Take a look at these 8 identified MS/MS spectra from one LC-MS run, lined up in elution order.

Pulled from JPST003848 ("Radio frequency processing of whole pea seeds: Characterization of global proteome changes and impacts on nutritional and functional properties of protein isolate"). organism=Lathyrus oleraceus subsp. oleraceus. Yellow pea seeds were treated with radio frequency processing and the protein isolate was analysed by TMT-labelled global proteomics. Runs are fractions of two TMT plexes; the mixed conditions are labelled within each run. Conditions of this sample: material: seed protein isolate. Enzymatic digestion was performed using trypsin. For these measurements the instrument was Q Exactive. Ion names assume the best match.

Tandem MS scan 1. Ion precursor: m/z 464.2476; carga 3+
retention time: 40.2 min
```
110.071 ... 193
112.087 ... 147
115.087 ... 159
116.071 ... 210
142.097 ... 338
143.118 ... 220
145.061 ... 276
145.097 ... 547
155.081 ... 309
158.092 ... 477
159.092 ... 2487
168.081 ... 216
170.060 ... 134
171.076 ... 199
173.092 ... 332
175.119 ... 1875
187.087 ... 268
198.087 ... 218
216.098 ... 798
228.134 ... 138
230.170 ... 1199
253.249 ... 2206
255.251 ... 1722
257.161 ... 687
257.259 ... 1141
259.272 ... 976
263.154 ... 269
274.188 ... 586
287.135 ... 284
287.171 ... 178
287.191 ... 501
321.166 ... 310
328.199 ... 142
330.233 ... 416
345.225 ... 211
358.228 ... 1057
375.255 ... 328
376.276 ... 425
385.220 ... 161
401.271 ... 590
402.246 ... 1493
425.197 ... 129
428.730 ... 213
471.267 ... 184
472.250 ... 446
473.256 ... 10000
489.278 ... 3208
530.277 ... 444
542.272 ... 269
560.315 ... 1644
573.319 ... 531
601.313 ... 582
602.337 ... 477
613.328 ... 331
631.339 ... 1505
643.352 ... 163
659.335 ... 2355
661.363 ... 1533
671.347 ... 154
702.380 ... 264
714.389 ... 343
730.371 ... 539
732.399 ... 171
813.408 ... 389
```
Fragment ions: 175.12 is y1+ | 274.19 is y2+ | 345.23 is y3+ | 402.25 is y4+ | 489.28 is y5+ | 560.32 is y6+ | 661.36 is y7+ | 732.40 is y8+ | 287.19 is b1+ | 358.23 is b2+ | 473.26 is b3+ | 659.34 is b4+ | 730.37 is b5+ | 158.09 is y1-NH3+ | 257.16 is y2-NH3+ | 328.20 is y3-NH3+ | 385.22 is y4-NH3+ | 471.27 is y5-H2O+ | 472.25 is y5-NH3+ | 643.35 is y7-H2O+ | 714.39 is y8-H2O+ | 813.41 is b6-H2O+ | 330.23 is a2+ | 631.34 is a4+ | 702.38 is a5+ | 145.06 is int. SG | 145.10 is int. AT-CO | 155.08 is int. AT-H2O | 173.09 is int. AT | 198.09 is int. ASG-H2O | 216.10 is int. ASG | 228.13 is int. GAV | 287.14 is int. ASGA | 112.09 is R-NH3 immonium | 159.09 is W immonium | 230.17 is cleaved tag
Shortlist:
#1 [+229.1629]-GADWATASGAVR (confidence 99%)

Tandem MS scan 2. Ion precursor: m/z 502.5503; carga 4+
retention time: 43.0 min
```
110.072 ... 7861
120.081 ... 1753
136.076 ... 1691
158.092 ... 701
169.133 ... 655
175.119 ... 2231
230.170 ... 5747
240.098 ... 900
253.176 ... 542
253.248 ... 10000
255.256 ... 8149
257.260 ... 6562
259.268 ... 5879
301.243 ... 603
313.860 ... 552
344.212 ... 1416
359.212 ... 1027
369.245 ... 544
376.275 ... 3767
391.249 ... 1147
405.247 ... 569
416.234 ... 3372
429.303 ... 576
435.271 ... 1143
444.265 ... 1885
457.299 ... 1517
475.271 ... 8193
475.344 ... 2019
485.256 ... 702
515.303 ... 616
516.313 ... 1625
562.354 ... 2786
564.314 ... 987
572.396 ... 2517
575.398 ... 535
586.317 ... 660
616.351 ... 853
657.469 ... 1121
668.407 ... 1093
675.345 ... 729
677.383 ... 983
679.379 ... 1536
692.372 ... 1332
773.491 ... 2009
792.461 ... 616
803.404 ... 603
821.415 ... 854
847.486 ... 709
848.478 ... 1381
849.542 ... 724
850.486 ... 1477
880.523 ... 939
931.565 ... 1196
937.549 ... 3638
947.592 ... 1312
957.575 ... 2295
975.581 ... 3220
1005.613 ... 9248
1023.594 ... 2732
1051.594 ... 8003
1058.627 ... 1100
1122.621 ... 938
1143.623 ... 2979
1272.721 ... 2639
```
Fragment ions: 376.28 is y1+ | 475.34 is y2+ | 572.40 is y3+ | 773.49 is b3+ | 975.58 is b5+ | 1122.62 is b6+ | 957.58 is b5-H2O+ | 1058.63 is b6-CH4SO+ | 1272.72 is b8-CH4SO+ | 947.59 is a5+ | 230.17 is cleaved tag
Shortlist:
#1 [+229.1629]-AK[+229.1629]DTTM[+15.9949]VDVPVK[+229.1629] (confidence 90%)
Apparently also in the isolation window: [+229.1629]-RFYLAGNHEQEFLR (4+), giving 175.12 is y1+ | 435.27 is y3+ | 564.31 is y4+ | 692.37 is y5+ | 821.42 is y6+ | 880.52 is b5+ | 937.55 is b6+ | 1051.59 is b7+

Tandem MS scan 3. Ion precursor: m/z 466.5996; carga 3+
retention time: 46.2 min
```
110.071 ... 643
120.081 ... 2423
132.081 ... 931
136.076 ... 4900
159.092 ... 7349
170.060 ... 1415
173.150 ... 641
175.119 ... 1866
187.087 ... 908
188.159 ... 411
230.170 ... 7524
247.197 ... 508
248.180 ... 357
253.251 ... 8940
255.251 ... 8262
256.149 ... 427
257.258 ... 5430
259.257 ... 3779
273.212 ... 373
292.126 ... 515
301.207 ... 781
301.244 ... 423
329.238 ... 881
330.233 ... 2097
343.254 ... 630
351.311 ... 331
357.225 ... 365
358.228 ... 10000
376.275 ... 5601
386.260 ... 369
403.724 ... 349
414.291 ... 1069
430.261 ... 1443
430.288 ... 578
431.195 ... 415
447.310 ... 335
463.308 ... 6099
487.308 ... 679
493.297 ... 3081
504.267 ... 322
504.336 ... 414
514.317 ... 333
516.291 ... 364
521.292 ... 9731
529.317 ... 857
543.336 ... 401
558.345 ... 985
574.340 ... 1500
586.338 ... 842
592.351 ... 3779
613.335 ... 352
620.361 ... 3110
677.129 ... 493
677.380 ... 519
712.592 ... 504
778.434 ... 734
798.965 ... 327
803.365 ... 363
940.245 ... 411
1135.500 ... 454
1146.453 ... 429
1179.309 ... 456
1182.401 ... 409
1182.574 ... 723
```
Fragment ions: 376.28 is y1+ | 463.31 is y2+ | 592.35 is y3+ | 778.43 is y4+ | 358.23 is b1+ | 521.29 is b2+ | 620.36 is b3+ | 574.34 is y3-H2O+ | 504.27 is b2-NH3+ | 330.23 is a1+ | 493.30 is a2+ | 136.08 is Y immonium | 159.09 is W immonium | 230.17 is cleaved tag
Shortlist:
#1 [+229.1629]-QYVWESK[+229.1629] (confidence 99%)

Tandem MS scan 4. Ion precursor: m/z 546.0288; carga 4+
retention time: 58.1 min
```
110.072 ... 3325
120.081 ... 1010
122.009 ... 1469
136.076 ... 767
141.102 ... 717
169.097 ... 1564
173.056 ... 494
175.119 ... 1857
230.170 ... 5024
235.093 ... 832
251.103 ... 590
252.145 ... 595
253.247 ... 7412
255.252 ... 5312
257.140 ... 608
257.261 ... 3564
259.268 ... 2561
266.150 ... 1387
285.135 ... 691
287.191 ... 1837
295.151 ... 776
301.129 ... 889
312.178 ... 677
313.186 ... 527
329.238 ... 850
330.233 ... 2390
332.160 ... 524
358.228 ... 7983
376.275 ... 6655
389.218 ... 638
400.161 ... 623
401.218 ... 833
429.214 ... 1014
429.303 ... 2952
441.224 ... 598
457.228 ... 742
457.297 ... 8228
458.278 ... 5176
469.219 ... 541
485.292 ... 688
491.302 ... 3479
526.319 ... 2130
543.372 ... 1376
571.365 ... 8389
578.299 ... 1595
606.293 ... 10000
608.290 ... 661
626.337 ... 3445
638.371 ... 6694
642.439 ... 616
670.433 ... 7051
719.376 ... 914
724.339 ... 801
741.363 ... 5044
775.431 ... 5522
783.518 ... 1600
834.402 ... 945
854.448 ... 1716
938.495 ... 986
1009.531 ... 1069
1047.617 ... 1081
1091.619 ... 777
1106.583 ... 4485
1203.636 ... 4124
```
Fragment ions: 376.28 is y1+ | 491.30 is y2+ | 638.37 is y3+ | 775.43 is y4+ | 938.50 is y5+ | 1009.53 is y6+ | 1106.58 is y7+ | 1203.64 is y8+ | 287.19 is b1+ | 358.23 is b2+ | 457.30 is b3+ | 606.29 is b4+ | 719.38 is b5+ | 834.40 is b6+ | 330.23 is a2+ | 429.30 is a3+ | 578.30 is a4+ | 141.10 is int. PA-CO | 169.10 is int. PA | 173.06 is int. DG | 257.14 is int. HF-CO | 266.15 is int. PPA | 285.14 is int. HF | 301.13 is int. YH | 332.16 is int. PAY | 400.16 is int. HFD | 429.21 is int. PPAY | 469.22 is int. PAYH | 110.07 is H immonium | 120.08 is F immonium | 136.08 is Y immonium | 230.17 is cleaved tag
Shortlist:
#1 [+229.1629]-GAVC[+45.9877]LDGSPPAYHFDK[+229.1629] (confidence 90%)

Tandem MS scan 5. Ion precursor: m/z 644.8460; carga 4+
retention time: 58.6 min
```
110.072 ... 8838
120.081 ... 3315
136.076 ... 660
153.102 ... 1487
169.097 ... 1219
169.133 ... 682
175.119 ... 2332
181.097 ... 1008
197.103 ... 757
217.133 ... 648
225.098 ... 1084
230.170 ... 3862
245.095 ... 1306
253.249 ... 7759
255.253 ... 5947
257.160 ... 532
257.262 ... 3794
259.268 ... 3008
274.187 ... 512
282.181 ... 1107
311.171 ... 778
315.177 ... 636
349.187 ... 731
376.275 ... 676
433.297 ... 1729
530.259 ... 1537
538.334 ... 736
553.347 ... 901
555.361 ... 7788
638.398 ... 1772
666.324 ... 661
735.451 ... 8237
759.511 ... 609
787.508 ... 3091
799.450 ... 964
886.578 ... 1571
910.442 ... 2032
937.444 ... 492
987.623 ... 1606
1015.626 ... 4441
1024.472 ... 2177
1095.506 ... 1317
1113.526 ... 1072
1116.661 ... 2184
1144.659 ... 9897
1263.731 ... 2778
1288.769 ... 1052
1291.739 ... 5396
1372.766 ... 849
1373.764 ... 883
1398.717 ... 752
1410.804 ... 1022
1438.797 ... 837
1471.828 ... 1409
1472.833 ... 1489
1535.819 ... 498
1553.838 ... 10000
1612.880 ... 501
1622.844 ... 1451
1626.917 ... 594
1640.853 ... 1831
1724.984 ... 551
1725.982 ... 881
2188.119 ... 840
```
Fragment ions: 175.12 is y1+ | 274.19 is y2+ | 555.36 is y5+ | 799.45 is y7+ | 787.51 is b3+ | 886.58 is b4+ | 1015.63 is b5+ | 1144.66 is b6+ | 1291.74 is b7+ | 1438.80 is b8+ | 1553.84 is b9+ | 1640.85 is b10+ | 257.16 is y2-NH3+ | 538.33 is y5-NH3+ | 638.40 is y6-CH4SO+ | 735.45 is y7-CH4SO+ | 1535.82 is b9-H2O+ | 1622.84 is b10-H2O+ | 759.51 is a3+ | 987.62 is a5+ | 1116.66 is a6+ | 1263.73 is a7+ | 1410.80 is a8+ | 169.10 is int. PA | 197.10 is int. SH-CO | 225.10 is int. SH | 245.10 is int. PM[+15.9949] | 282.18 is int. PAI | 110.07 is H immonium | 120.08 is F immonium | 230.17 is cleaved tag
Shortlist:
#1 [+229.1629]-AK[+229.1629]EVEEFFDSHPM[+15.9949]PAIVR (confidence 99%)

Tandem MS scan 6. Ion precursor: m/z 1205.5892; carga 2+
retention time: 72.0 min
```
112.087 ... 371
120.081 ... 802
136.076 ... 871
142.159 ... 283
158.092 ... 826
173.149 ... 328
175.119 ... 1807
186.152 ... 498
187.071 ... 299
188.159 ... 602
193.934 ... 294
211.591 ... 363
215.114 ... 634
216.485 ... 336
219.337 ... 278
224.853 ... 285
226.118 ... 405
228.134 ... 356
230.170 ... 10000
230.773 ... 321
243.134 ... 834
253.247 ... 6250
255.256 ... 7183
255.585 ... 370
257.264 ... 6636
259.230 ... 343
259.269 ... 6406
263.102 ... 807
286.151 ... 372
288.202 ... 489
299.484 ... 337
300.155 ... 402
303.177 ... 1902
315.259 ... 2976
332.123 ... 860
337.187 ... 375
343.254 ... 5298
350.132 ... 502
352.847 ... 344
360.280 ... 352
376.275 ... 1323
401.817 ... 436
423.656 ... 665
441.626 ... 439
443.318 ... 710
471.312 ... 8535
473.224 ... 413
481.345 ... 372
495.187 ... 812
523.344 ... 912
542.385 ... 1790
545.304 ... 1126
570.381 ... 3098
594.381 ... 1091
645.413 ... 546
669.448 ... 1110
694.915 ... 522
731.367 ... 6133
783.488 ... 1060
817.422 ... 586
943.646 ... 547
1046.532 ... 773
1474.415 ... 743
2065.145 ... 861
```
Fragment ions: 175.12 is y1+ | 303.18 is y3+ | 545.30 is y5+ | 731.37 is y7+ | 343.25 is b1+ | 471.31 is b2+ | 570.38 is b3+ | 669.45 is b4+ | 783.49 is b5+ | 1046.53 is b7+ | 158.09 is y1-NH3+ | 215.11 is y2-NH3+ | 286.15 is y3-NH3+ | 315.26 is a1+ | 443.32 is a2+ | 542.39 is a3+ | 300.16 is int. GEL | 112.09 is R-NH3 immonium | 120.08 is F immonium | 230.17 is cleaved tag
Shortlist:
#1 [+229.1629]-LQVVNC[+45.9877]NGNTVFDGELEAGR (confidence 90%)

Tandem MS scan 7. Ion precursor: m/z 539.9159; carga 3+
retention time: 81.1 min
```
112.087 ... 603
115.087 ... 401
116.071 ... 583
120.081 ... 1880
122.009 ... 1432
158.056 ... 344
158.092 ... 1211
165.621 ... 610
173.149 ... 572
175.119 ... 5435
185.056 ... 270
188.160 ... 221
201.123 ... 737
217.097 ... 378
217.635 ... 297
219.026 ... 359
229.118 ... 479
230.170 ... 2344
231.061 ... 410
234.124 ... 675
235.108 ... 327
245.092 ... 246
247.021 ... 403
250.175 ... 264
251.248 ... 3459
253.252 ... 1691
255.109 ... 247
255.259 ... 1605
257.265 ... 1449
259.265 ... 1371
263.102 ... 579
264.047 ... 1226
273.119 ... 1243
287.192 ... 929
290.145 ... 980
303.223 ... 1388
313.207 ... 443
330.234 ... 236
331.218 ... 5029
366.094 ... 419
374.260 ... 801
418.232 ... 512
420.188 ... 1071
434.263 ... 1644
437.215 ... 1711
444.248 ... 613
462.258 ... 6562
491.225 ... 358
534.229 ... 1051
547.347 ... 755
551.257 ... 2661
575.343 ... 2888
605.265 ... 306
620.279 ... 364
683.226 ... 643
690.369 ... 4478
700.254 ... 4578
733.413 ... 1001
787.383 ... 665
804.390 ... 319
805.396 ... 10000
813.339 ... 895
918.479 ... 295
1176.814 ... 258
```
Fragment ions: 175.12 is y1+ | 290.15 is y2+ | 437.22 is y3+ | 551.26 is y4+ | 700.25 is y5+ | 813.34 is y6+ | 331.22 is b1+ | 462.26 is b2+ | 575.34 is b3+ | 690.37 is b4+ | 805.40 is b5+ | 918.48 is b6+ | 158.09 is y1-NH3+ | 273.12 is y2-NH3+ | 420.19 is y3-NH3+ | 683.23 is y5-NH3+ | 444.25 is b2-H2O+ | 787.38 is b5-H2O+ | 303.22 is a1+ | 434.26 is a2+ | 547.35 is a3+ | 201.12 is int. LD-CO | 229.12 is int. LD | 231.06 is int. DD | 235.11 is int. FD-CO | 263.10 is int. FD | 264.05 is int. C[+45.9877]N | 112.09 is R-NH3 immonium | 120.08 is F immonium | 230.17 is cleaved tag
Shortlist:
#1 [+229.1629]-TMLDDLC[+45.9877]NFDR (confidence 90%)

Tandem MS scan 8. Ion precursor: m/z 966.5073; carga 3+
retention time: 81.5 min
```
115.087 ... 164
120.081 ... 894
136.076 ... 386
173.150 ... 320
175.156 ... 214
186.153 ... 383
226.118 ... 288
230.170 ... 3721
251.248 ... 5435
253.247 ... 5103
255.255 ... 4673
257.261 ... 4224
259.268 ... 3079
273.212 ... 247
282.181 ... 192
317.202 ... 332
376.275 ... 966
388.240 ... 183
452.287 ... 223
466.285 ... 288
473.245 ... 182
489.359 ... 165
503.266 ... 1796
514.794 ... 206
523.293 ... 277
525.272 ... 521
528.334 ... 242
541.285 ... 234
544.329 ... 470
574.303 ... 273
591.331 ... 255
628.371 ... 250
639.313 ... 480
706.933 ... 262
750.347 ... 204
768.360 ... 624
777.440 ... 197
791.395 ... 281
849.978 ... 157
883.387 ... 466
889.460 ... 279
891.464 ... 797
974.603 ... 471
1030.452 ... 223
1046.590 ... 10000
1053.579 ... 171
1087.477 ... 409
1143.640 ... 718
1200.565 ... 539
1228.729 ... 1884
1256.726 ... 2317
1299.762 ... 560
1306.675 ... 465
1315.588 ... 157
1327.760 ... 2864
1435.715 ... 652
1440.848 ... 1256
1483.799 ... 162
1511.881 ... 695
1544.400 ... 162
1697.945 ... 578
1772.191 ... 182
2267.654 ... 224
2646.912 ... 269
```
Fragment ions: 376.28 is y1+ | 525.27 is y2+ | 639.31 is y3+ | 768.36 is y4+ | 883.39 is y5+ | 1030.45 is y6+ | 1087.48 is y7+ | 1200.57 is y8+ | 1315.59 is y9+ | 317.20 is b1+ | 388.24 is b2+ | 503.27 is b3+ | 574.30 is b4+ | 466.29 is b5++ | 1046.59 is b6+ | 1143.64 is b7+ | 1256.73 is b8+ | 1327.76 is b9+ | 1440.85 is b10+ | 1511.88 is b11+ | 1697.95 is b13+ | 750.35 is y4-H2O+ | 514.79 is b6-H2O++ | 1228.73 is a8+ | 1299.76 is a9+ | 282.18 is int. PLA | 544.33 is int. DAK[+229.1629] | 120.08 is F immonium | 230.17 is cleaved tag
Shortlist:
#1 [+229.1629]-SADAK[+229.1629]DPLALAADLGFDENC[+45.9877]K[+229.1629] (confidence 90%)